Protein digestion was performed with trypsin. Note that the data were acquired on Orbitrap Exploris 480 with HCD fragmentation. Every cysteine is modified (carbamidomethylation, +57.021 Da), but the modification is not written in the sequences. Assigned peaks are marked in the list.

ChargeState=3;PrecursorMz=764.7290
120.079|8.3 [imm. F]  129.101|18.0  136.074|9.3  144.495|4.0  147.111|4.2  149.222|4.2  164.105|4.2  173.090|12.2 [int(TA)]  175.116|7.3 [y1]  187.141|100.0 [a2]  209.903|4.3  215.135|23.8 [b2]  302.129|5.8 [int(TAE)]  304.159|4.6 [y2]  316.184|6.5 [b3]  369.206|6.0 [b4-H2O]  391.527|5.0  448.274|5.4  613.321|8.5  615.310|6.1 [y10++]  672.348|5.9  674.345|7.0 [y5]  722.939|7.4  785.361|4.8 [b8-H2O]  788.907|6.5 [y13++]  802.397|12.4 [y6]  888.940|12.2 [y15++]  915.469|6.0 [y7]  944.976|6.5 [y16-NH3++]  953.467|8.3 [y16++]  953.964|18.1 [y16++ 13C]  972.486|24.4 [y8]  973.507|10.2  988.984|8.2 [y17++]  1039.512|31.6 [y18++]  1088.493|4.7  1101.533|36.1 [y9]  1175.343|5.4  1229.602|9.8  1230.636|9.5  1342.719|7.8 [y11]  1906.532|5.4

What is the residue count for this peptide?
It contains 20 residues.

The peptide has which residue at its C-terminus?
Arginine, symbol R.

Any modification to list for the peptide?
No reportable modification.

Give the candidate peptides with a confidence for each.
* TLTAEAESFLKEGIQEQLER	0.99

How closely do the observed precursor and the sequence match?
The expected m/z is 764.7288, making the error +0.3 ppm.

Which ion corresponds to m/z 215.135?
The peak at m/z 215.135 is the ion b2, which here means the first 2 residues (TL), charge 1+.